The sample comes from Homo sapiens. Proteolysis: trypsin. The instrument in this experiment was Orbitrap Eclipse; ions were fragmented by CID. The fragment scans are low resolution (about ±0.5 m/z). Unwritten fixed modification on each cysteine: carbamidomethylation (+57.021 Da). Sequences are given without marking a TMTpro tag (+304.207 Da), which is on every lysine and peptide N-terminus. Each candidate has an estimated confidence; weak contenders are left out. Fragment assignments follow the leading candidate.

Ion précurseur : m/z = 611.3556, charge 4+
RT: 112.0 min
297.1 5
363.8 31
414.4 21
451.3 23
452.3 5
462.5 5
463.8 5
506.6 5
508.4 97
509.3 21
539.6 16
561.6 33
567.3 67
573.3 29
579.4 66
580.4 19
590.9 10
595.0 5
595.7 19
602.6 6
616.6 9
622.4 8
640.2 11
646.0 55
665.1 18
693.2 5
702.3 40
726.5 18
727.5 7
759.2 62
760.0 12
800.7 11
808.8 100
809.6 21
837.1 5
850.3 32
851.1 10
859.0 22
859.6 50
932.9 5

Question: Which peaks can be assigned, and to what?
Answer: y1 +K (451.3); y2 +G (508.4); y3 +A (579.4); y4 +M(+15.99) (726.5); y4(2+) (363.8); y5(2+) +T (414.4); y6(2+) +V (463.8); b7(2+) (595.0); b9(2+) +TI (702.3); b10(2+) +N (759.2); b11(2+) +V (808.8); b12(2+) +T (859.0); b13(2+) +M(+15.99) (932.9); y2 isotope (509.3); y4 isotope (727.5)

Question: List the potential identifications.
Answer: FRPLQLETINVTM(+15.99)AGK (almost certain, 99%)